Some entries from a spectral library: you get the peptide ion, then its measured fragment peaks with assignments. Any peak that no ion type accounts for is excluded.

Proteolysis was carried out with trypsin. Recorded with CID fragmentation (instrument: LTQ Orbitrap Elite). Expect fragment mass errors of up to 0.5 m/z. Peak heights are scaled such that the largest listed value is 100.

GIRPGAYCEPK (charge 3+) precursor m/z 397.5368
[
143.01/8.1 <a2>
171.09/5.9 <b2>
244.12/7.5 <y2>
276.72/40.7 <b6++>
320.27/47.1 <y5++>
327.26/7.1 <b3>
355.57/6.2 <y6++>
358.31/53.2 <b7++>
409.82/8.1 <b8++>
432.86/10.8 <y8++>
474.39/8.5 <b9++>
476.27/40.3 <y4>
477.28/10.4 <y4 iso1>
481.24/5.9 <b5>
510.95/100.0 <y9++>
552.31/27.8 <b6>
553.33/9.4 <b6 iso1>
639.28/20.7 <y5>
640.31/9.9 <y5 iso1>
]
Confidence in the match: confident